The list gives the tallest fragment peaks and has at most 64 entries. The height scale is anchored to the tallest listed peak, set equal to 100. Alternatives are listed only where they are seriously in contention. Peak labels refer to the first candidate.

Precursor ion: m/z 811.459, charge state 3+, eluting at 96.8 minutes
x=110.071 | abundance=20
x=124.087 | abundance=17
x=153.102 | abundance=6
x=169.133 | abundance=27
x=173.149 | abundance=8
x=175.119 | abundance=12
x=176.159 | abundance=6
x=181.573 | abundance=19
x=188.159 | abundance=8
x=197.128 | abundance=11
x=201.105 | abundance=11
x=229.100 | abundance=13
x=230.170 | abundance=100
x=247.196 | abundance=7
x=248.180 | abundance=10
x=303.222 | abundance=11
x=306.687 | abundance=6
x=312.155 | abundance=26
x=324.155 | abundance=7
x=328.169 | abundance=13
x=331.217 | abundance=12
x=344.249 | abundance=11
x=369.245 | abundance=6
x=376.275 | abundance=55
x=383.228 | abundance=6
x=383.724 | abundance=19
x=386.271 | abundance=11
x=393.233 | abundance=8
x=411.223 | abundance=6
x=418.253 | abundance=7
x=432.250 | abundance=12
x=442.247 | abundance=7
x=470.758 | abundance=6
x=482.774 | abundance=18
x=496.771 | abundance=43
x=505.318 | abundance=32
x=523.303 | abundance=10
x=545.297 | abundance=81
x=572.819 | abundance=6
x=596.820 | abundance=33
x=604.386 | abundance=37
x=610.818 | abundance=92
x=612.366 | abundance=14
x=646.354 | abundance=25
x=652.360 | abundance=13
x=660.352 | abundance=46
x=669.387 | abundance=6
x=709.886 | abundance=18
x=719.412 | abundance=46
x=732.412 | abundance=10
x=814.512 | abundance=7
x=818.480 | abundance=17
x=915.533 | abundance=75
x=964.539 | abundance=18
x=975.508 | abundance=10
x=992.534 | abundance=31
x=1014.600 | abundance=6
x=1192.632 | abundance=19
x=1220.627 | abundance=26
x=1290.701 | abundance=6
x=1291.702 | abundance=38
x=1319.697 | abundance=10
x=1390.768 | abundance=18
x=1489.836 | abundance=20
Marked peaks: 230.170 -> cleaved tag; 610.818 -> b9++; 545.297 -> b8++; 915.533 -> y6; 376.275 -> y1; 660.352 -> b10++; 719.412 -> y4; 496.771 -> b7++; 1291.702 -> a10; 604.386 -> y3; 505.318 -> y2; 992.534 -> b7; 169.133 -> internal-VP-CO; 1220.627 -> b9; 312.155 -> internal-PVD; 383.724 -> b5++; 1192.632 -> a9; 964.539 -> a7; 709.886 -> b11++; 818.480 -> y5; 612.366 -> b3; 229.100 -> internal-PM; 652.360 -> b4-NH3; 328.169 -> internal-PMV; 432.250 -> b6++; 197.128 -> internal-VP; 386.271 -> b1; 201.105 -> internal-PM-CO; 1319.697 -> b10; 324.155 -> internal-PPE; 669.387 -> b4; 1014.600 -> y7; 411.223 -> internal-VPVD; 306.687 -> b3++
Assignment: [TMT6plex]-RPEGPPEPMVVVPVDVEK[TMT6plex]
Confidence: 99%
Formula: C104[13C]8H184N24[15N]2O31S | Bonds covered: 16 of 17 | Organism: Mus musculus

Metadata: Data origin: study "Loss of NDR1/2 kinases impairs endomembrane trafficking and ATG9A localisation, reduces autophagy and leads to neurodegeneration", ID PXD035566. Derived from Mus musculus. Sample details: strain: C57BL/6J background; material: hippocampus; time: postnatal day 20; extract: total proteome (phospho-enrichment flow-through), high-pH reversed-phase fraction; tmt mix: 5 control and 5 Ndr1/2 double knockout hippocampi; fraction: high-pH fraction 4. Digestion protease: trypsin. The fragmentation method was HCD, and the measurements were made on Orbitrap Eclipse.